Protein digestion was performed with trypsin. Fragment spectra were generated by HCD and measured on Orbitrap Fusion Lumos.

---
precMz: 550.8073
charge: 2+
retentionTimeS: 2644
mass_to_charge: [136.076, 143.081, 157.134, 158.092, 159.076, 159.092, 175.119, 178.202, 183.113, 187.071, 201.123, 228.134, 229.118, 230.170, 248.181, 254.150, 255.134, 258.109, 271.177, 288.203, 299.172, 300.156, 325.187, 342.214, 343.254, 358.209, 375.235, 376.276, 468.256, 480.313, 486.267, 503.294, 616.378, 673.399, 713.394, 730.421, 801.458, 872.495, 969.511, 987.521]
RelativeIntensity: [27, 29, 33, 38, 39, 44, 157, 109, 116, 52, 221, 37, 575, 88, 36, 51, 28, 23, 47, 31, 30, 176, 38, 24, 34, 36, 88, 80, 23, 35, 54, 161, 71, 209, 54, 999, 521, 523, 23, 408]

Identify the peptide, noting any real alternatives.
LDAAGGLQSLR 0.99

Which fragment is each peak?
175.119 = y1 +R, 288.203 = y2 +L, 375.235 = y3 +S, 503.294 = y4 +Q, 616.378 = y5 +L, 673.399 = y6 +G, 730.421 = y7 +G, 801.458 = y8 +A, 872.495 = y9 +A, 987.521 = y10 +D, 229.118 = b2 +LD, 300.156 = b3 +A, 158.092 = y1-17, 271.177 = y2-17, 358.209 = y3-17, 486.267 = y4-17, 713.394 = y7-17, 969.511 = y10-18, 201.123 = a2, 143.081 = internal AA, 159.076 = internal DA-28, 187.071 = internal DA, 228.134 = internal GGL, 258.109 = internal DAA, 299.172 = internal GLQ

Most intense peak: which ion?
What appears at m/z 730.421 is y7, namely the last 7 residues (GGLQSLR), charge 1+.

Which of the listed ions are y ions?
y1, y2, y3, y4, y5, y6, y7, y8, y9 and y10.

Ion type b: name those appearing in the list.
b2 and b3.